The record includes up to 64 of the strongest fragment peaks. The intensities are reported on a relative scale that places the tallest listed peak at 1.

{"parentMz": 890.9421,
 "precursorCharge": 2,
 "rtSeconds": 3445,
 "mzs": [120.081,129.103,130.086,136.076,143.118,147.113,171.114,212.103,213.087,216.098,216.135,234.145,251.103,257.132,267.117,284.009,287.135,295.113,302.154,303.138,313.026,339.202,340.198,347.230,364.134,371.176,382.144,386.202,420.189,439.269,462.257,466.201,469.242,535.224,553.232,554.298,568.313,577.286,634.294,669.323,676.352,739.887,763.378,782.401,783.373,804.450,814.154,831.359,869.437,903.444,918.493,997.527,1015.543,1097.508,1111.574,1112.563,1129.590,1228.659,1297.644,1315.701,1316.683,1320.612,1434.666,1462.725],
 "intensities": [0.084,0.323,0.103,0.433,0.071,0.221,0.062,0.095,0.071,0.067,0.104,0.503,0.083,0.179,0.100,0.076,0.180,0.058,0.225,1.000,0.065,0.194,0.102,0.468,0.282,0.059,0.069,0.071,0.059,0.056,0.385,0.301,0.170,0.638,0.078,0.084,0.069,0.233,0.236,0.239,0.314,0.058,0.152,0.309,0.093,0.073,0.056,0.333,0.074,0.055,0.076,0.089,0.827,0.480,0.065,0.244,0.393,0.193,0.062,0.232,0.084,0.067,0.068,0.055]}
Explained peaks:
147.113	y1
234.145	y2
347.230	y3
462.257	y4
577.286	y5
676.352	y6
804.450	y7
918.493	y8
1015.543	y9
1129.590	y10
1228.659	y11
1315.701	y12
739.887	y13^2
171.114	b2
302.154	b3
129.103	y1-H2O
130.086	y1-NH3
216.135	y2-H2O
997.527	y9-H2O
1111.574	y10-H2O
1112.563	y10-NH3
143.118	a2
212.103	int. NP
251.103	int. YS
267.117	int. MY-CO
295.113	int. MY
340.198	int. PNK
364.134	int. MYS-H2O
382.144	int. MYS
439.269	int. PNKV
554.298	int. PNKVD
669.323	int. PNKVDD
136.076	Imm-Y
Suggested sequence: GLMYSVNPNKVDDLSK picked at isotope +1
Reliability: 90%
PTMs: none; Monoisotopic mass: 1778.8873 Da; Explained intensity: 56%; From protein: Gastrokine-1 (GKN1, Q9NS71); Protein's organism: Homo sapiens; Measured neutral mass: 1779.870 Da (M+1 peak); Order not shown by the fragments: G1-L2

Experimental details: Species of origin: Homo sapiens. Enzyme: trypsin. Fragmentation = HCD.